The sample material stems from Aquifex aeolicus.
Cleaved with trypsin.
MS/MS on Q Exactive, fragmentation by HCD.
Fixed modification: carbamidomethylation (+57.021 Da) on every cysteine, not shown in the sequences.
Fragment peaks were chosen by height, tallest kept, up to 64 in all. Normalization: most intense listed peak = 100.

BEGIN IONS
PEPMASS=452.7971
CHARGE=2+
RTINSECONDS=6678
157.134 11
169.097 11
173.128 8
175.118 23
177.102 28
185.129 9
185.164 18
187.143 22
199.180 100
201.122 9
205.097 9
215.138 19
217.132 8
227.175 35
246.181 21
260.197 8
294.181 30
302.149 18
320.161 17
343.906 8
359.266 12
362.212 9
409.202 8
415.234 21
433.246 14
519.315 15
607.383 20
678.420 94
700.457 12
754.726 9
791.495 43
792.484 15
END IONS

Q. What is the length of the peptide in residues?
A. 8 residues.

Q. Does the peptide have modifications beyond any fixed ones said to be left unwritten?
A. The answer is no.

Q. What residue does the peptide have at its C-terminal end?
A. K (lysine).

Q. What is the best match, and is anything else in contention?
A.
1. LLAFTIVK (99%)

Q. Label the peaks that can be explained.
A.
157.134  int LA-CO
185.129  int LA
187.143  int TI-CO
199.180  a2
215.138  int TI
227.175  b2
246.181  y2
302.149  int AFT-H2O
320.161  int AFT
359.266  y3
433.246  int LAFT
607.383  y5
678.420  y6
791.495  y7

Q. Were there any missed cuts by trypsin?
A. Missed sites: 0.

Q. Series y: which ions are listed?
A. y2, y3, y5, y6 and y7.

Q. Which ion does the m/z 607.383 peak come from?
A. At m/z 607.383: y5, corresponding to the last 5 residues (FTIVK), charge 1+.